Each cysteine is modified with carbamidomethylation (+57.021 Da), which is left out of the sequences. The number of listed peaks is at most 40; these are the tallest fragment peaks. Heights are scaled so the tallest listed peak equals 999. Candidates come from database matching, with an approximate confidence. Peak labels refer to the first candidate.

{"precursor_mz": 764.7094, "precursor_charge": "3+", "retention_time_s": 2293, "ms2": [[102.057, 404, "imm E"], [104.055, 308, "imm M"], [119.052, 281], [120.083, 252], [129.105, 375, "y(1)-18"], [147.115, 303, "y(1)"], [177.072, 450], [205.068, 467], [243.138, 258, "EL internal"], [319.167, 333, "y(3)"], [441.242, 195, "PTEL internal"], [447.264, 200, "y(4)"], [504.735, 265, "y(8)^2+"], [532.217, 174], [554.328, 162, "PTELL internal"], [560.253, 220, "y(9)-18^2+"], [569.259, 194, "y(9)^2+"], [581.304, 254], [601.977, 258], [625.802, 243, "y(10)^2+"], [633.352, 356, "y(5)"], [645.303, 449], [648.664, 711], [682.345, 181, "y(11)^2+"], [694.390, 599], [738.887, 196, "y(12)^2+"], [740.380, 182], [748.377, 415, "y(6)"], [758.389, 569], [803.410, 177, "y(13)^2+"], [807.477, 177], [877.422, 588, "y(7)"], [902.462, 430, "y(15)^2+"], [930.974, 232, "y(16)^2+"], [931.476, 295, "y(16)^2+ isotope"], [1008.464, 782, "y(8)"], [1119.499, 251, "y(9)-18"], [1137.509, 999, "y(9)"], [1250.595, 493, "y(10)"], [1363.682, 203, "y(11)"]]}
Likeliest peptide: [Carbamyl]-TRMGPTELLIEMEDWKGDK
Estimated confidence: 0.99
Other candidates: -
Modified residues: carbamylation on the N-terminus
Calculated mass: 2291.0926 Da
Precursor error: +6.0 ppm
Bond coverage: 14 of 18
Protein's organism: Homo sapiens
Order taken from the database: T1-M3, P5-T6, G17-D18

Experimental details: Material from Homo sapiens was analysed. The sample: material: blood plasma; clinical group: obesity; extract: undepleted plasma digest. Fragmentation | HCD.